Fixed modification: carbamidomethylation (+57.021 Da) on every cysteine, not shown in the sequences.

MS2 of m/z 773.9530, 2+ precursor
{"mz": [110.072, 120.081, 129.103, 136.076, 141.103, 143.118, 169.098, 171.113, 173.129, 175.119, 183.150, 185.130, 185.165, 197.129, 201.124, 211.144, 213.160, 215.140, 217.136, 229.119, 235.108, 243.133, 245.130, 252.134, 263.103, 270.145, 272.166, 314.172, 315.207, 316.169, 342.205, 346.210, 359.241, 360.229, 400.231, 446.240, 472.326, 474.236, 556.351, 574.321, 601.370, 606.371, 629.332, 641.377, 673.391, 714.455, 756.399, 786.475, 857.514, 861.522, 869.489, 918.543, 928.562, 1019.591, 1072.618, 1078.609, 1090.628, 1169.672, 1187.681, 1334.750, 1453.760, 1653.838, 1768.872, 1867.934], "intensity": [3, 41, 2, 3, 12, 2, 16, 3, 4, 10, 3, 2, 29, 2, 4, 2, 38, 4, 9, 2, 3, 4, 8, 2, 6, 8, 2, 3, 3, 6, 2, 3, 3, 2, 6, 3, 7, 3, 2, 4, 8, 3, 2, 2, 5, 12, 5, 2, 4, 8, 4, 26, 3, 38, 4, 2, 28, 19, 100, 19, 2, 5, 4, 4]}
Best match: VLFPATGFLELALR, 99%
Precursor mass error: -0.3 ppm; Cleavages seen: 11 of 13; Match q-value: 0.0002; From protein: Phenolphthiocerol synthesis polyketide synthase type I Pks15/1 (SRIMR7_01755, A0ABY3YSW9); Position in protein: 960-973; Taxon: Streptomyces rimosus
Ion assignments:
120.081  immonium F
141.103  internal PA-CO
169.098  internal PA
175.119  y1
185.130  internal LA
185.165  a2
213.160  b2
215.140  internal LE-CO
217.136  internal FP-CO
243.133  internal LE
245.130  internal FP
252.134  internal PAT-H2O
270.145  internal PAT
314.172  internal ELA
316.169  internal FPA
359.241  y3
360.229  b3
472.326  y4
474.236  internal PATGF
601.370  y5
714.455  y6
861.522  y7
918.543  y8
1019.591  y9
1072.618  y10-H2O
1090.628  y10
1169.672  y11-H2O
1187.681  y11
1334.750  y12

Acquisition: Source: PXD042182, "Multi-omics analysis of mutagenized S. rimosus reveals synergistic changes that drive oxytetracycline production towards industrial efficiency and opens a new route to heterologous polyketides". Taxon: Streptomyces rimosus subsp. rimosus. Conditions of this sample: material: cells. Enzyme: trypsin. For these measurements the instrument was Q Exactive HF. Fragment peaks have been charge-reduced to 1+ wherever their charge could be determined.